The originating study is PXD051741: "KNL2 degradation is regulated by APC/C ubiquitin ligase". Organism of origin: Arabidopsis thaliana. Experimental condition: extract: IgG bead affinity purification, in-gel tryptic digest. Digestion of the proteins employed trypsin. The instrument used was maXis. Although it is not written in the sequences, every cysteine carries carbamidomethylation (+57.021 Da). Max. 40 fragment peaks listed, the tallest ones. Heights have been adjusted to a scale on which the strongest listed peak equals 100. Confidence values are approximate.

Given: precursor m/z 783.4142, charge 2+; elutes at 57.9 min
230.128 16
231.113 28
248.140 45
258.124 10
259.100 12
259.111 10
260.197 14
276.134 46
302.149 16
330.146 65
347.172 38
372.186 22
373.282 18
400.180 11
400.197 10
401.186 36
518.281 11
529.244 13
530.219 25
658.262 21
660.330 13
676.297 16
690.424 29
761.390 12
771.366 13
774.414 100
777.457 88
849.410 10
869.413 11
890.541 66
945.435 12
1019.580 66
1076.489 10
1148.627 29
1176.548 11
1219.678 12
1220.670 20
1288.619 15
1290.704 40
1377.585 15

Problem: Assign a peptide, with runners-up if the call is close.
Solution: QFAAEEISSMVLIK - 0.99

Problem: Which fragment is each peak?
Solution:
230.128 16 n/a
231.113 28 n/a
248.140 45 a2
258.124 10 b2-H2O
259.100 12 n/a
259.111 10 b2-NH3
260.197 14 y2
276.134 46 b2
302.149 16 n/a
330.146 65 b3-NH3
347.172 38 b3
372.186 22 n/a
373.282 18 y3
400.180 11 n/a
400.197 10 b4-H2O
401.186 36 b4-NH3
518.281 11 n/a
529.244 13 b5-H2O
530.219 25 n/a
658.262 21 n/a
660.330 13 n/a
676.297 16 b6
690.424 29 y6
761.390 12 n/a
771.366 13 b7-H2O
774.414 100 prec-H2O++
777.457 88 y7
849.410 10 n/a
869.413 11 n/a
890.541 66 y8
945.435 12 b9-H2O
1019.580 66 y9
1076.489 10 n/a
1148.627 29 y10
1176.548 11 n/a
1219.678 12 y11
1220.670 20 n/a
1288.619 15 b12-H2O
1290.704 40 y12
1377.585 15 n/a

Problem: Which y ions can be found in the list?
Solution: y2, y3, y6, y7, y8, y9, y10, y11 and y12.

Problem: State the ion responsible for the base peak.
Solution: What appears at m/z 774.414 is prec-H2O++, namely the whole peptide after loss of water.